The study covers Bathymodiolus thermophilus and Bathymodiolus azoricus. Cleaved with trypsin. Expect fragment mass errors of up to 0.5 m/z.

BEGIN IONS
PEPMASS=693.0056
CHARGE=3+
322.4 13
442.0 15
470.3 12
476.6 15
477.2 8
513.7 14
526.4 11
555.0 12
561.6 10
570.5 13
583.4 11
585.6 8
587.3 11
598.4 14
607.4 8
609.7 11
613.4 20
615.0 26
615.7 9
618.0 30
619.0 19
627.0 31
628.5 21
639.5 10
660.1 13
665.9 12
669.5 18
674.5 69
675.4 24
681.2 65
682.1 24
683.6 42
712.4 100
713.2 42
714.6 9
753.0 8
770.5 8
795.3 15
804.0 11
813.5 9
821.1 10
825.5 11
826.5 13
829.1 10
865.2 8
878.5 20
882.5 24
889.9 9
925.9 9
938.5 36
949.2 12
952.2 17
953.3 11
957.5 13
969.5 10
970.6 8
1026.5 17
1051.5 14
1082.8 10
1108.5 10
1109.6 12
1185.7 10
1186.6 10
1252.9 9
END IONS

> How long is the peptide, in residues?
Number of residues: 19.

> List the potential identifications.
{"TDHVLSGIDLGSGIEM[Oxidation]NFR": 0.99}

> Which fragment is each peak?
{"583.4": "y4", "712.4": "y5", "825.5": "y6", "882.5": "y7", "969.5": "y8", "1026.5": "y9", "513.7": "y9++", "570.5": "y10++", "938.5": "b9", "1051.5": "b10", "526.4": "b10++", "1108.5": "b11", "555.0": "b11++", "598.4": "b12++", "627.0": "b13++", "683.6": "b14++", "878.5": "b17++", "952.2": "b18++", "674.5": "b14-H2O++", "713.2": "y5 iso1", "970.6": "y8 iso1"}

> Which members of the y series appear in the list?
y4, y5, y6, y7, y8, y9 and y10.

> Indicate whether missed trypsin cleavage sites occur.
None were missed.

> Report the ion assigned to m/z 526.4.
The identity of the m/z 526.4 peak is b10++: the first 10 residues (TDHVLSGIDL), charge 2+.